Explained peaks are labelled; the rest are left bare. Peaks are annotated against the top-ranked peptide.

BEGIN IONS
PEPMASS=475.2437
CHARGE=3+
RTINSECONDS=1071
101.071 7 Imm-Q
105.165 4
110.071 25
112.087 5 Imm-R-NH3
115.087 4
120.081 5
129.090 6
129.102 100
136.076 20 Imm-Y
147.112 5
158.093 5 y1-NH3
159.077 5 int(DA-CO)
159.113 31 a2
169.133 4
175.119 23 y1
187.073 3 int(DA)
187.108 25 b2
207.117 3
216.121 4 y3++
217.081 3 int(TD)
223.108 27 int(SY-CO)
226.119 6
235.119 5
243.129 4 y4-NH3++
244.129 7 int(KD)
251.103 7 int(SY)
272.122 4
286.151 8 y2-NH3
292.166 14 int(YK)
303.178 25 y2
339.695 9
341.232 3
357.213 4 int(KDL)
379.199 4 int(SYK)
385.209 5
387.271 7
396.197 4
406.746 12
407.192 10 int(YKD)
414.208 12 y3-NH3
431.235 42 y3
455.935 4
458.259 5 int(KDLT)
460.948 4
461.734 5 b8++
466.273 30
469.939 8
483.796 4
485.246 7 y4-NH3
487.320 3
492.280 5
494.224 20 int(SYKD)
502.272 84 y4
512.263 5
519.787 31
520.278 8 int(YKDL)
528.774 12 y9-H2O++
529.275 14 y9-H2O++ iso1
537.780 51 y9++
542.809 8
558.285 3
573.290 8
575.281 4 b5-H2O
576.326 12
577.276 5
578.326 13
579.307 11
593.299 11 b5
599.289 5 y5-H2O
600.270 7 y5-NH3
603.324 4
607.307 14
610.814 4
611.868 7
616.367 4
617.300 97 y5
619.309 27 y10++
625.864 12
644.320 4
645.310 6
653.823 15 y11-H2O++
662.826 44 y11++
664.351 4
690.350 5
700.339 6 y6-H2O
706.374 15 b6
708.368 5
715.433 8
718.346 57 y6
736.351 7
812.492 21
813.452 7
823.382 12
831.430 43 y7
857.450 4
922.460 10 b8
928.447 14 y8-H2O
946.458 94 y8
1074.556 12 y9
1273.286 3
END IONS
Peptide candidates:
1. VSYKDLTDAQQR | 0.99
Mods: none; Formula: C60H98N18O22; Theoretical neutral mass: 1422.7103 Da; Error: -0.7 ppm; Share of listed intensity explained: 66%; Protein's organism: Akkermansia muciniphila; Observed mass: 1422.709 Da; Residues whose order the peaks leave open: none

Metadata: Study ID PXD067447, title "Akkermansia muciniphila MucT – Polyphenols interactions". Sampled organism(s): Akkermansia muciniphila ATCC BAA-835. Conditions of this sample: strain: MucT (ATCC BAA-835); material: cells; medium: basal medium; treatment: vehicle control; time: 21 h. The proteins had been digested by trypsin. The spectra come from Orbitrap Exploris 480, and fragmentation was by HCD.